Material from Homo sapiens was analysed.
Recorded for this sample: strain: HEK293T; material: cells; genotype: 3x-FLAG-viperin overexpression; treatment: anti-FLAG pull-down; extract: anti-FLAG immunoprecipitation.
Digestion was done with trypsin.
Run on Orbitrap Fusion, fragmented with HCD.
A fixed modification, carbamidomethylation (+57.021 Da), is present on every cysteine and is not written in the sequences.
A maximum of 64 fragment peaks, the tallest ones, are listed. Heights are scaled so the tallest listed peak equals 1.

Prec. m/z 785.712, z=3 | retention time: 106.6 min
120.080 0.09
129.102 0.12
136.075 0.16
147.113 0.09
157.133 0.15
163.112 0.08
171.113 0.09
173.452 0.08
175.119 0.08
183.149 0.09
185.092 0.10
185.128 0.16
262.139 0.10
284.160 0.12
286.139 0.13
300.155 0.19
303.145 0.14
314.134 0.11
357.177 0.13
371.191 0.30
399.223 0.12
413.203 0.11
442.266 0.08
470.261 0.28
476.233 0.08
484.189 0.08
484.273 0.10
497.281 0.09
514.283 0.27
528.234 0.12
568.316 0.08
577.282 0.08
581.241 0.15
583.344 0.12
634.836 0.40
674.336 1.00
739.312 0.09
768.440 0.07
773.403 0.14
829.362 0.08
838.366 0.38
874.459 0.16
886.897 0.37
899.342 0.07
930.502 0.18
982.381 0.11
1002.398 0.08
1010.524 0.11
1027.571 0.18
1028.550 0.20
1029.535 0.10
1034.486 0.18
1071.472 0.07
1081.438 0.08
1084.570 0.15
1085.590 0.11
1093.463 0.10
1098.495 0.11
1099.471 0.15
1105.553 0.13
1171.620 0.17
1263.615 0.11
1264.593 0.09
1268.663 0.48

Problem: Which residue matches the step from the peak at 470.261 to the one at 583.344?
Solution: Difference 113.083, in line with leucine or isoleucine (L/I) (residue mass 113.084).

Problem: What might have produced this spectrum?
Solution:
#1 AIVDALPPPCESACTVPTDVDK, almost certain, 98%

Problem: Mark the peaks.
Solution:
147.11 y1
262.14 y2
476.23 y4
577.28 y5
674.34 y6
773.40 y7
874.46 y8
1034.49 y9
838.37 y15^2
886.90 y16^2
185.13 b2
399.22 b4
470.26 b5
583.34 b6
129.10 y1-H2O
829.36 y15-H2O^2
157.13 a2
442.27 a5
286.14 int VDA
300.16 int DAL
314.13 int PTD
413.20 int VPTD
484.19 int PPCE
581.24 int PPPCE